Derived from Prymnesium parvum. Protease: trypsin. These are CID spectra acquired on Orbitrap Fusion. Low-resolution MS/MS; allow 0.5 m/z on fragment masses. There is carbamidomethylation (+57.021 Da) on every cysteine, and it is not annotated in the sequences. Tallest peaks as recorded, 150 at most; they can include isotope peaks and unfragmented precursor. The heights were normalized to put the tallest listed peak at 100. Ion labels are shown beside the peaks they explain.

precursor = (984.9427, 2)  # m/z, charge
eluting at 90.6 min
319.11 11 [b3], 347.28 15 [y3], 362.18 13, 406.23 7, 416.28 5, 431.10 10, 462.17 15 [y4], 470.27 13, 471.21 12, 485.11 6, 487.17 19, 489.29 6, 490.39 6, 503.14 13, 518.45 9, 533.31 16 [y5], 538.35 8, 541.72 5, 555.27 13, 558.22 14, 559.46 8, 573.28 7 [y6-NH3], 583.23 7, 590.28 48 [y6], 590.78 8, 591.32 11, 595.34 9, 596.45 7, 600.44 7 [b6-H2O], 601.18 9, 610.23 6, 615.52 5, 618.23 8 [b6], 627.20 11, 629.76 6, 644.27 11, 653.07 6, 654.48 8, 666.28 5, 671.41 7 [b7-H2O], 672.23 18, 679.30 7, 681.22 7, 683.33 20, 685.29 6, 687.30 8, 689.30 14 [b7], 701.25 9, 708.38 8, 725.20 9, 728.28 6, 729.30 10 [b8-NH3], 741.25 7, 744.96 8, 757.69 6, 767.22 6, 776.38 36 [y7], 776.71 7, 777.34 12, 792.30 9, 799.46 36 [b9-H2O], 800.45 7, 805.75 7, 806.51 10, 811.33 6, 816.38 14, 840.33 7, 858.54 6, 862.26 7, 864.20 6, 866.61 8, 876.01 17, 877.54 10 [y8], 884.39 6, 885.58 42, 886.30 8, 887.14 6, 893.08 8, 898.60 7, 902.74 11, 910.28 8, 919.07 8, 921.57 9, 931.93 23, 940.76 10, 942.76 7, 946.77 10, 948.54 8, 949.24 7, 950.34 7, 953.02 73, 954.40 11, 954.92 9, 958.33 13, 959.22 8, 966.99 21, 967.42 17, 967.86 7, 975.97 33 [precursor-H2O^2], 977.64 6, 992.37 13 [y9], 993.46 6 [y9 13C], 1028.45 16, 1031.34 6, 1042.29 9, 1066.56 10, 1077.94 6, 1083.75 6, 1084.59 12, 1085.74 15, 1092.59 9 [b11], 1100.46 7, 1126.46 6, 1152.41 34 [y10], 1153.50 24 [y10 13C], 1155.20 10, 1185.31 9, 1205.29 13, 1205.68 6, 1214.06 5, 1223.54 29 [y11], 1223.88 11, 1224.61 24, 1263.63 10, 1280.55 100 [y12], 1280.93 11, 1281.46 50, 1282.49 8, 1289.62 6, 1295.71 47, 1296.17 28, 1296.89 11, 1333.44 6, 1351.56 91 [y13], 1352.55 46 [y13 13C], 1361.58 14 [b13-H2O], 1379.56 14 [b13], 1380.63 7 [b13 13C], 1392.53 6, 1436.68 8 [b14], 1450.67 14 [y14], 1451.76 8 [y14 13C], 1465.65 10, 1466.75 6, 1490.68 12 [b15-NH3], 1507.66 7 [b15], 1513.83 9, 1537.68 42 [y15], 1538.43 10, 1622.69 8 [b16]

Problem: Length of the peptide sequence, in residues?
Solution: 19 residues long.

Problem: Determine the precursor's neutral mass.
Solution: In daltons, 1967.871, from (m/z − 1.00728) × 2.

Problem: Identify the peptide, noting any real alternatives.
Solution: GNFISVAGACDTWGADATR 99%

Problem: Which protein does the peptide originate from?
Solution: leucine--tRNA ligase (AB1Y20_009959, A0AB34K324), residues 827 to 845.

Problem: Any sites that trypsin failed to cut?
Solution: It has none.

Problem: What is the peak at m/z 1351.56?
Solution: Assignment for m/z 1351.56: y13, i.e. the last 13 residues (AGACDTWGADATR), charge 1+.

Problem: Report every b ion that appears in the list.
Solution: b3, b6, b7, b11, b13, b14, b15 and b16.